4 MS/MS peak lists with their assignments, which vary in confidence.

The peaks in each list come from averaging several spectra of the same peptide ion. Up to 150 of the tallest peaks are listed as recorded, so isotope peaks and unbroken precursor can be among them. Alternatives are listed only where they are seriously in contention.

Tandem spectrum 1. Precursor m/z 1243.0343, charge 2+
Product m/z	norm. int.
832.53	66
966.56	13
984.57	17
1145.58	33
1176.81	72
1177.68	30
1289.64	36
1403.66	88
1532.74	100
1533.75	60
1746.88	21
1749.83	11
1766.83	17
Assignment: ES(ph)NNLTDVENDNEVIDENITK, 70%; alternatively ESNNLT(ph)DVENDNEVIDENITK, 20%
The fragments leave the site open.
Peak assignments, taking the likeliest candidate: 832.53 = y_7, 1289.64 = y_11, 1403.66 = y_12, 1532.74 = y_13, 1746.88 = y_15, 1766.83 = b_15, 984.57 = b_9-H3PO4, 1749.83 = b_15-NH3, 1533.75 = y_13 iso1

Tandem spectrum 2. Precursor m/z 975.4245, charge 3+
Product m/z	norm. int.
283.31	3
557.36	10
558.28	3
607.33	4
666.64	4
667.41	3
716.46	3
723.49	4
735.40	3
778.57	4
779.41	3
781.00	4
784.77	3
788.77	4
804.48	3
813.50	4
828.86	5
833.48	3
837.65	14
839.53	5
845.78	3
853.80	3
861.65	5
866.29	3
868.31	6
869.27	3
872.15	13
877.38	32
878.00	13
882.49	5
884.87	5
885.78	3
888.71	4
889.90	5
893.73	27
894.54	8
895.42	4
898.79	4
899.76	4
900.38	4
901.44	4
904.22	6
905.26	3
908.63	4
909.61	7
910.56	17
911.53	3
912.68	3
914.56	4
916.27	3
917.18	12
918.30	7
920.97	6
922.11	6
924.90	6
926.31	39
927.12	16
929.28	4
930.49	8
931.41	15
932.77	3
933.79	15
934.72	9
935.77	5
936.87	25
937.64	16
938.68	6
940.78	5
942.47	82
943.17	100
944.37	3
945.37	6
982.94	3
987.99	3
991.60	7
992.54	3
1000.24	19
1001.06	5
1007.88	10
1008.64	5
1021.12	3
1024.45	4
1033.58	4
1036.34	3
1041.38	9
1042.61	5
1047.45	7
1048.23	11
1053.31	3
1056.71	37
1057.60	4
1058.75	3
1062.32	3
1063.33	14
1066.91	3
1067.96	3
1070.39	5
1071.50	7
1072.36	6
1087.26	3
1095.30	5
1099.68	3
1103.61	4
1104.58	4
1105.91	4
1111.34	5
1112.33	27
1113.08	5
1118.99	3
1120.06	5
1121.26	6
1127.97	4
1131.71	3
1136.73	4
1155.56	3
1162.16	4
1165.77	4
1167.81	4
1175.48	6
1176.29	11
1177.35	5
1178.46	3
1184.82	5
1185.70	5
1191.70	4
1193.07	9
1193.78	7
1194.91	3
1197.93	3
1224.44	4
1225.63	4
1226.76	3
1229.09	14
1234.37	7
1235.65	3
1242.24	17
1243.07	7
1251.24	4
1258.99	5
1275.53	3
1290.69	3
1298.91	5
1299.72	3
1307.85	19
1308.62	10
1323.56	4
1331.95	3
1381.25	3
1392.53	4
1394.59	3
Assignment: YFMNEQLDPINNLS(ph)NSNDKC(cam)VNSK, 40%; alternatively YFMNEQLDPINNLSNS(ph)NDKC(cam)VNSK, 30%; alternatively YFMNEQLDPINNLSNSNDKC(cam)VNS(ph)K, 30%
The fragments leave the site open.
Peak assignments, taking the likeliest candidate: 607.33 = y_5, 735.40 = y_6, 837.65 = y_14++, 942.47 = y_16++, 1000.24 = y_17++, 1056.71 = y_18++, 1242.24 = y_21++, 1307.85 = y_22++, 926.31 = b_7, 1041.38 = b_8, 1007.88 = y_18-H3PO4++, 1176.29 = y_20-H2O++, 1193.07 = y_21-H3PO4++, 893.73 = y_16-H3PO4++ or y_15++, 943.17 = precursor-H3PO4+++, 927.12 = b_7 iso1

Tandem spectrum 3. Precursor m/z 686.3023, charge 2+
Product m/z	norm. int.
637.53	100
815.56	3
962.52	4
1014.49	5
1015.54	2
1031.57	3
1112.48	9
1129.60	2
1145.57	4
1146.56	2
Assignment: KNS(ph)MNDINDLK, 90%
Molecular formula: C52H91N16O23PS
Bonds covered: 3 of 10
Peak assignments: 962.52 = y_8, 1129.60 = y_9, 1112.48 = b_9, 1031.57 = y_9-H3PO4, 1145.57 = y_10-H3PO4, 1014.49 = b_9-H3PO4, 637.53 = precursor-H3PO4++, 1015.54 = b_9-H3PO4 iso1, 1146.56 = y_10-H3PO4 iso1

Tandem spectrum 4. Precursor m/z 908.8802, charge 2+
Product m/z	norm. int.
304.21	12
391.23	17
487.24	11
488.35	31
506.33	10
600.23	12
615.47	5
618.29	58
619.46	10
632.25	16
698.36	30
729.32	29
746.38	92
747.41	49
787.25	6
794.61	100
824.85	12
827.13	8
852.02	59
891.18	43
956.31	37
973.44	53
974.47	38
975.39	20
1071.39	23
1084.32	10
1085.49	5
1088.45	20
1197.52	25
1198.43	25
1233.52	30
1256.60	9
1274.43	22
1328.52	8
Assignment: S(ph)TM(ox)QGQDNIQINSER, 55%; alternatively ST(ph)M(ox)QGQDNIQINSER, 35%
The fragments leave the site open.
Peak assignments, taking the likeliest candidate: 304.21 = y_2, 391.23 = y_3, 618.29 = y_5, 746.38 = y_6, 1088.45 = y_9, 1071.39 = b_9, 1256.60 = y_11-NH3, 827.13 = b_7-NH3, 1328.52 = b_12-H3PO4, 487.24 = y_4-H2O or y_8++, 729.32 = b_6 or y_6-NH3, 973.44 = y_8 or b_9-H3PO4, 619.46 = y_5 iso1, 747.41 = y_6 iso1

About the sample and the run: The sample analysed here came from Plasmodium falciparum. Which fragmentation method? CID. The fragment scans are low resolution (about ±0.5 m/z).